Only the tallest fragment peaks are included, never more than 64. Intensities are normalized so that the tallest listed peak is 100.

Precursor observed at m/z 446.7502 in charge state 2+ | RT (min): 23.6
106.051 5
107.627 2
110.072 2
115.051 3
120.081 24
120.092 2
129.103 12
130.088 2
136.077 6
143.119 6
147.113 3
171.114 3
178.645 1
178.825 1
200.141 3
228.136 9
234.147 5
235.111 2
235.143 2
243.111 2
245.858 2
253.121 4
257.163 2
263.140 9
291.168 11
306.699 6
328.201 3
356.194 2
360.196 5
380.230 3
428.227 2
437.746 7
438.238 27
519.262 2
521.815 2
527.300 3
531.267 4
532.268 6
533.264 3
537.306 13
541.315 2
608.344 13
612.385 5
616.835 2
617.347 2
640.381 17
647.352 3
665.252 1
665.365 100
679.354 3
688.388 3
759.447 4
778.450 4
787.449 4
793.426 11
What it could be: {"GGIGAVFGSK": "almost certain, 99%"}
Modifications: none | Calculated monoisotopic mass: 891.4814 Da | Precursor error: +5.0 ppm | Matched intensity: 65% | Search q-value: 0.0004
Ion assignments: b2+ 115.051 | imm(F) 120.081 | y1-H2O+ 129.103 | y1-NH3+ 130.088 | GI-CO internal 143.119 | y1+ 147.113 | GI internal 171.114 | a3+ 200.141 | b3+ 228.136 | y2+ 234.147 | y3+ 291.168 | a5+ 328.201 | b5+ 356.194 | prec-H2O++ 437.746 | y4+ 438.238 | y5+ 537.306 | y6+ 608.344 | y7-H2O+ 647.352 | y7+ 665.365 | y8+ 778.450

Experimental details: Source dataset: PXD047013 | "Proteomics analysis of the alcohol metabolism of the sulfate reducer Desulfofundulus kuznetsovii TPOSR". The sample was prepared from Desulfofundulus sp. TPOSR. Recorded for this sample: strain: TPOSR (DSM 110707); genome: GCF_011393055.1; material: cells; treatment: methanol (20 mM) as electron donor; time: mid-exponential phase. Enzymatic digestion was performed using trypsin. The instrument in this experiment was Orbitrap Exploris 480; ions were fragmented by HCD.